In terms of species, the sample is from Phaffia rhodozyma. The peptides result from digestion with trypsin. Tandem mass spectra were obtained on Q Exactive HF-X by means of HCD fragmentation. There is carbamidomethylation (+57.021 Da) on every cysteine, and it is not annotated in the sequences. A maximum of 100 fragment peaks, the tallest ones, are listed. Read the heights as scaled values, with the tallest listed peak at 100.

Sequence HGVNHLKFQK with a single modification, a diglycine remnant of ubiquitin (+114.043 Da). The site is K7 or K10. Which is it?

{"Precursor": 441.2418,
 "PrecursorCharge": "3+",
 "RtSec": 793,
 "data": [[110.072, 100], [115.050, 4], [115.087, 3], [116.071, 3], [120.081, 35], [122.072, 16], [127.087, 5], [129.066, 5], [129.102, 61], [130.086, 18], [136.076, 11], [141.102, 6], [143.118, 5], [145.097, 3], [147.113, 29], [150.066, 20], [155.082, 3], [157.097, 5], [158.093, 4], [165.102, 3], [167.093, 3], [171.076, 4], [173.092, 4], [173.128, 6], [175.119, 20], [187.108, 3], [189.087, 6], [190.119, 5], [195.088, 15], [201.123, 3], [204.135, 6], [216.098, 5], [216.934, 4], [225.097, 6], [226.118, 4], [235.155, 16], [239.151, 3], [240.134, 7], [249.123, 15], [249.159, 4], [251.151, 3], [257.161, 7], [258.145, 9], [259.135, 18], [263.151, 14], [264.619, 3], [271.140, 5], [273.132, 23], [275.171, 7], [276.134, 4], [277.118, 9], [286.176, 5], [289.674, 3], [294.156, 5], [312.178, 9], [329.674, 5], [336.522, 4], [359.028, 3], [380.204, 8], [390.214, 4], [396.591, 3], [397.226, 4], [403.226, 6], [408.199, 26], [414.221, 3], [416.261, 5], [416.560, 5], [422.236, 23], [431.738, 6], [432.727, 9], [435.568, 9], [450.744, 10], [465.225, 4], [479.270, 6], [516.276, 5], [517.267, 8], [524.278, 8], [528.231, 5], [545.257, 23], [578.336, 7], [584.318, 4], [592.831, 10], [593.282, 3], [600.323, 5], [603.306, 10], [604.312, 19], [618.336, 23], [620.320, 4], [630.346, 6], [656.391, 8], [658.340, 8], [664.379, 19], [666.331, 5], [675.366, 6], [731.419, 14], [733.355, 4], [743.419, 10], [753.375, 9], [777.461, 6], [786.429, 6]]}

When tested against y1 at 147.113, y3 at 422.236 and b7++ at 450.744, the placement at K7 holds and the placement at K10 does not. Modification site K7, peptide HGVNHLK[GG]FQK.

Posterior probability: 99%
Peak assignments: 110.07 -> imm. H, 120.08 -> imm. F, 129.10 -> y1-H2O, 130.09 -> y1-NH3, 147.11 -> y1, 157.10 -> GV internal, 167.09 -> a2, 195.09 -> b2, 251.15 -> HL internal, 257.16 -> y2-H2O, 258.15 -> y2-NH3, 264.62 -> b5-NH3++, 271.14 -> GVN internal, 273.13 -> b5++, 275.17 -> y2, 276.13 -> FQ internal, 294.16 -> b3, 329.67 -> b6++, 380.20 -> a4, 390.21 -> K[GG]F internal, 408.20 -> b4, 422.24 -> y3, 435.57 -> prec-NH3+++, 450.74 -> b7++, 524.28 -> b8++, 528.23 -> b5-NH3, 545.26 -> b5, 584.32 -> y9-NH3++, 592.83 -> y9++, 630.35 -> a6, 658.34 -> b6, 664.38 -> y4, 777.46 -> y5